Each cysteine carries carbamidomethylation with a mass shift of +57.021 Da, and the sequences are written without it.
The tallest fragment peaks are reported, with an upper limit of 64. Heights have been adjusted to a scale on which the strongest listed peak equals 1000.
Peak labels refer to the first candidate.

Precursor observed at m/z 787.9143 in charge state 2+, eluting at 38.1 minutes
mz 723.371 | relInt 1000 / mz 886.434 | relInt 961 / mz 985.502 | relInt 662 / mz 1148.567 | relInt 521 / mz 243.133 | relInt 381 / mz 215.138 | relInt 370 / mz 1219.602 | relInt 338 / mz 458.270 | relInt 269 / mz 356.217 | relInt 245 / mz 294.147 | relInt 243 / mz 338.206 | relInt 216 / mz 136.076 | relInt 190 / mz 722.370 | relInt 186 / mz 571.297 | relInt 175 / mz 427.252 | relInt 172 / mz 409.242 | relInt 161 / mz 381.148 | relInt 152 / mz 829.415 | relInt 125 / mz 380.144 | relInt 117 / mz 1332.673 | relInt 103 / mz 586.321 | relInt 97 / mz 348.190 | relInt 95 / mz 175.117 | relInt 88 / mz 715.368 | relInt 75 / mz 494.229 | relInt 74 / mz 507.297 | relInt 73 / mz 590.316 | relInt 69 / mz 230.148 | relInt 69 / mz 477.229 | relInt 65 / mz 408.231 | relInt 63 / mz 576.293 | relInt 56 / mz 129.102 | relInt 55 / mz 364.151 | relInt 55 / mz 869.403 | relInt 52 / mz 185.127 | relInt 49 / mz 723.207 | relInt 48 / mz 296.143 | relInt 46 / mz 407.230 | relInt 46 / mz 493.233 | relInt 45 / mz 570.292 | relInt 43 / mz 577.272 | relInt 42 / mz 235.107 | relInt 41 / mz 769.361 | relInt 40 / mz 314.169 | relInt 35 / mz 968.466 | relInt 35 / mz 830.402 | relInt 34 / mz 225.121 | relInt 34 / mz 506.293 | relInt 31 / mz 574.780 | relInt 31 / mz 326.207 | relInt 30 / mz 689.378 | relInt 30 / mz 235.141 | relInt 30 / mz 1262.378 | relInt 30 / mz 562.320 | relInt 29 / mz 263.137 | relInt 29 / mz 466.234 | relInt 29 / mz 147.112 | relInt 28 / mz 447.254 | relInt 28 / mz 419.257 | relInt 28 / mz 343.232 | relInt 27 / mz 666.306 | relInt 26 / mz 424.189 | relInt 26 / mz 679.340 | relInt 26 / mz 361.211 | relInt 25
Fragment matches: 175.117 (y1 +R) | 361.211 (y3 +SV) | 458.270 (y4 +P) | 586.321 (y5 +Q) | 715.368 (y6 +E) | 829.415 (y7 +N) | 886.434 (y8 +G) | 985.502 (y9 +V) | 1148.567 (y10 +Y) | 574.780 (y10^2) | 1219.602 (y11 +A) | 1332.673 (y12 +L) | 243.133 (b2 +EI) | 356.217 (b3 +L) | 427.252 (b4 +A) | 590.316 (b5 +Y) | 689.378 (b6 +V) | 869.403 (y8-17) | 968.466 (y9-17) | 225.121 (b2-18) | 338.206 (b3-18) | 409.242 (b4-18) | 215.138 (a2) | 562.320 (a5) | 185.127 (internal LA) | 235.107 (internal AY) | 235.141 (internal YV-28) | 263.137 (internal YV) | 348.190 (internal LAY) | 447.254 (internal LAYV) | 136.076 (immonium Y)
Call: EILAYVGNEQPSVR (prob. 99%)
Calculated monoisotopic mass: 1573.8100 Da
Share of listed intensity explained: 65%
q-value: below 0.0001
Taxon: Caenorhabditis elegans
Order not shown by the fragments: E1-I2, S12-V13

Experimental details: This sample is of Caenorhabditis elegans origin. The sample: material: embryos; treatment: heat stress (26 °C); extract: GFP-Trap immunoprecipitation. Digestion: trypsin. Fragmentation was carried out by HCD, with Orbitrap Exploris 480 as the instrument.